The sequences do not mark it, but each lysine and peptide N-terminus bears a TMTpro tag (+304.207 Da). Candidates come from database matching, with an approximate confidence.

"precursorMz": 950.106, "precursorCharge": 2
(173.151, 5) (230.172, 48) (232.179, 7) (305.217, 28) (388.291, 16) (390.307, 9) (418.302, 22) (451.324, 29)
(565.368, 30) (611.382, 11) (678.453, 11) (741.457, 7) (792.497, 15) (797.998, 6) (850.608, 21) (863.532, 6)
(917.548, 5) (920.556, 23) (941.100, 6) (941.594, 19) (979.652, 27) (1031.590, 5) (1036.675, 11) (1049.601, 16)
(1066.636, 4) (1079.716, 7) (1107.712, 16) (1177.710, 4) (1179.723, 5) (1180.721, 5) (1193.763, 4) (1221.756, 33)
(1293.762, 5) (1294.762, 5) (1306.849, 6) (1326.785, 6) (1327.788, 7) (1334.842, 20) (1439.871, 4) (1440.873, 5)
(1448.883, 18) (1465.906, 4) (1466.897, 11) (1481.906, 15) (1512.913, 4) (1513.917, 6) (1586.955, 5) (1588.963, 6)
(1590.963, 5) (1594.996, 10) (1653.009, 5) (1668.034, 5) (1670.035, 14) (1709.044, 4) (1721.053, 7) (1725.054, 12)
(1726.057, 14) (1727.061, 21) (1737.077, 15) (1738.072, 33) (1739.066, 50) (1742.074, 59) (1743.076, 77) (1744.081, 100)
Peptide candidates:
  LKEGANINK [99%]
Cleavages seen: 8 of 8; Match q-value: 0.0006; Measured neutral mass: 1898.197 Da
Fragment assignments:
(173.151, 5) [?] (230.172, 48) [?] (232.179, 7) [?] (305.217, 28) [tag ion] (388.291, 16) [?] (390.307, 9) [a1] (418.302, 22) [b1] (451.324, 29) [y1]
(565.368, 30) [y2] (611.382, 11) [b6 2+] (678.453, 11) [y3] (741.457, 7) [y8 2+] (792.497, 15) [y4] (797.998, 6) [?] (850.608, 21) [b2] (863.532, 6) [y5]
(917.548, 5) [?] (920.556, 23) [y6] (941.100, 6) [p-H2O 2+] (941.594, 19) [p-NH3 2+] (979.652, 27) [b3] (1031.590, 5) [y7-H2O] (1036.675, 11) [b4] (1049.601, 16) [y7]
(1066.636, 4) [?] (1079.716, 7) [a5] (1107.712, 16) [b5] (1177.710, 4) [?] (1179.723, 5) [?] (1180.721, 5) [?] (1193.763, 4) [a6] (1221.756, 33) [b6]
(1293.762, 5) [?] (1294.762, 5) [?] (1306.849, 6) [a7] (1326.785, 6) [?] (1327.788, 7) [?] (1334.842, 20) [b7] (1439.871, 4) [?] (1440.873, 5) [?]
(1448.883, 18) [b8] (1465.906, 4) [?] (1466.897, 11) [?] (1481.906, 15) [y8] (1512.913, 4) [?] (1513.917, 6) [?] (1586.955, 5) [?] (1588.963, 6) [?]
(1590.963, 5) [?] (1594.996, 10) [?] (1653.009, 5) [?] (1668.034, 5) [?] (1670.035, 14) [?] (1709.044, 4) [?] (1721.053, 7) [?] (1725.054, 12) [?]
(1726.057, 14) [?] (1727.061, 21) [?] (1737.077, 15) [?] (1738.072, 33) [?] (1739.066, 50) [?] (1742.074, 59) [?] (1743.076, 77) [?] (1744.081, 100) [?]

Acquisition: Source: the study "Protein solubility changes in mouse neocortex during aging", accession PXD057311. Species sampled: Mus musculus. The study examines how protein solubility changes in mouse neocortex during aging, profiling the insoluble proteome (insolubilome) as a readout of proteostasis. Neocortex tissue fractions from mice of different ages were labelled with 18-plex TMT, pooled and fractionated, so every run contains all conditions. Neocortex tissue fractions run on short gels, in-gel trypsin digestion, TMT 18-plex labelling, pooling, basic pH reverse phase fractionation, nano C18 LC-MS/MS (90 min gradient) in data-dependent HCD mode on an Orbitrap. Enzymatic digestion was performed using trypsin. Recorded with HCD fragmentation (instrument: Orbitrap Exploris 480).